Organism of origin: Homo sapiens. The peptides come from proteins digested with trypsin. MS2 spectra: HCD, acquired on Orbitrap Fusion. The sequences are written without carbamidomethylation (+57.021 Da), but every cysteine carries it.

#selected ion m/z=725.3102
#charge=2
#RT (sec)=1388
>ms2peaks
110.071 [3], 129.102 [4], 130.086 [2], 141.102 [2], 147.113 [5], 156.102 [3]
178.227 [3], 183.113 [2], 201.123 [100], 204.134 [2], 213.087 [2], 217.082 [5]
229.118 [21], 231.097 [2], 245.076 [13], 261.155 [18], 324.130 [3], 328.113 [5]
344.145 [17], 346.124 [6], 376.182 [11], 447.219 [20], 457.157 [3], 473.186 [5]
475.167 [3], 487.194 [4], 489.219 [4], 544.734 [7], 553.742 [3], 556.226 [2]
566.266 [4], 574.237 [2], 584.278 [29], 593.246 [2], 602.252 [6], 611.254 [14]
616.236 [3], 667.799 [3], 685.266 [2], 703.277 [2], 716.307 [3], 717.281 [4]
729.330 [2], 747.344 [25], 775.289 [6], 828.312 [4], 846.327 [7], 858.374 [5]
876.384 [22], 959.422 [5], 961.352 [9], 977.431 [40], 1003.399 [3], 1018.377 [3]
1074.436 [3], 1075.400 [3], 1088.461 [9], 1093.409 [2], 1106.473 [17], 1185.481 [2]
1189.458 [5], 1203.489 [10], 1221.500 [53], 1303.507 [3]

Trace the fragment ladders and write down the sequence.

From precursor m/z 725.3102 and charge 2+, the neutral mass comes to 1448.606 Da.

We read the y series from the C-terminus, starting from water plus a proton (19.018):
y1 147.113: +128.095 = K
y2 204.134: +57.021 = G
y3 261.155: +57.021 = G
y4 376.182: +115.027 = D
y5 447.219: +71.037 = A
y6 584.278: +137.059 = H
y7 747.344: +163.066 = Y
y8 876.384: +129.040 = E
y9 977.431: +101.047 = T
y10 1106.473: +129.042 = E
y11 1221.500: +115.027 = D
The gap from the last y ion to the whole peptide (MH+) is 228.11, which corresponds to maybe D + L/I, or E + V, or M + P; order not shown

Here is the b series, read from the N-terminus and starting from a proton (1.007):
b2 229.118: +228.111 = maybe D + L/I, or E + V, or M + P; order not shown
b3 344.145: +115.027 = D
b4 473.186: +129.041 = E
b5 574.237: +101.051 = T
b6 703.277: +129.040 = E
b8 1003.399: +300.122 = maybe H + Y, or N + W; order not shown
b9 1074.436: +71.037 = A
b10 1189.458: +115.022 = D
b 1303.507: +114.049 = tentatively N, or G + G
How far from the last b ion to MH+ minus water? 128.10 = K

So far the sequence reads [228.111]DETEYHADGGK, with masses in place of the unread parts.

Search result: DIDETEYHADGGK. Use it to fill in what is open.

228.111 = DI (calculated 228.111)
Its calculated mass is 1448.606 Da, and the precursor gives 1448.606.

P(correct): 99%
Assigned peaks: a2 (201.123), y11 (1221.500), y9 (977.431), y6 (584.278), y7 (747.344), y8 (876.384), b2 (229.118), y5 (447.219), y3 (261.155), b3 (344.145), y10 (1106.473), y11²⁺ (611.254), int DE (245.076), y4 (376.182), y11-H2O (1203.489), y10-H2O (1088.461), y10-H2O²⁺ (544.734), int DET (346.124), y11-H2O²⁺ (602.252), b10 (1189.458), int DE-CO (217.082), b4 (473.186), y8-H2O (858.374), y9-H2O (959.422), y1 (147.113), int DET-H2O (328.113), int YHAD (487.194), y1-H2O (129.102), y9²⁺ (489.219), y6-H2O (566.266), y10²⁺ (553.742), imm H (110.071), b8 (1003.399), int HAD (324.130), y12²⁺ (667.799), b9 (1074.436), int DETE (475.167), precursor-H2O²⁺ (716.307), b12 (1303.507), b6-H2O (685.266), b5-H2O (556.226), b5 (574.237), b6 (703.277), y2 (204.134), int ET-H2O (213.087), y7-H2O (729.330), y1-NH3 (130.086), int ET (231.097)